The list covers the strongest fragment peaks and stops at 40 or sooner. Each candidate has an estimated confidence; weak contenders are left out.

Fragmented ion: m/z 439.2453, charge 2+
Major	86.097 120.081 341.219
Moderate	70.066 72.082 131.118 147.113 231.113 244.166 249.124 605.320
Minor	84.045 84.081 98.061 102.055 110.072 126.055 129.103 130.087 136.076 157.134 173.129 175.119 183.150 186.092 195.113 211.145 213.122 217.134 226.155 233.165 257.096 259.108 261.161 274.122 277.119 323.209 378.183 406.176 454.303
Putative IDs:
1. EFFLPPK, confident
PTMs: none; Calculated monoisotopic mass: 876.4745 Da; Error: +1.7 ppm; Share of listed intensity explained: 81%; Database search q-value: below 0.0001; Protein match: Myoferlin (Myof, Q69ZN7); Protein positions: 884-890; Protein's organism: Mus musculus
Ions assigned: immonium P at 70.066; immonium E-H2O at 84.045; immonium K-NH3 at 84.081; immonium L/I at 86.097; a1 at 102.055; immonium F at 120.081; y1-H2O at 129.103; y1-NH3 at 130.087; y1 at 147.113; internal-LP-CO at 183.150; internal-PP at 195.113; internal-LP at 211.145; y2-H2O at 226.155; internal-FL-CO at 233.165; y2 at 244.166; a2 at 249.124; b2-H2O at 259.108; internal-FL at 261.161; b2 at 277.119; y3-H2O at 323.209; y3 at 341.219; b3-H2O at 406.176; y4 at 454.303

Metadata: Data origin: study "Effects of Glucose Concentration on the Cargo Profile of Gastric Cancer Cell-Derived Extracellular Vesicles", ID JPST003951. Material from Mus musculus was analysed. Sample conditions: strain: GAN-KP gastric cancer cells; material: extracellular vesicles from conditioned medium. The protease used was trypsin. The instrument used was Q Exactive.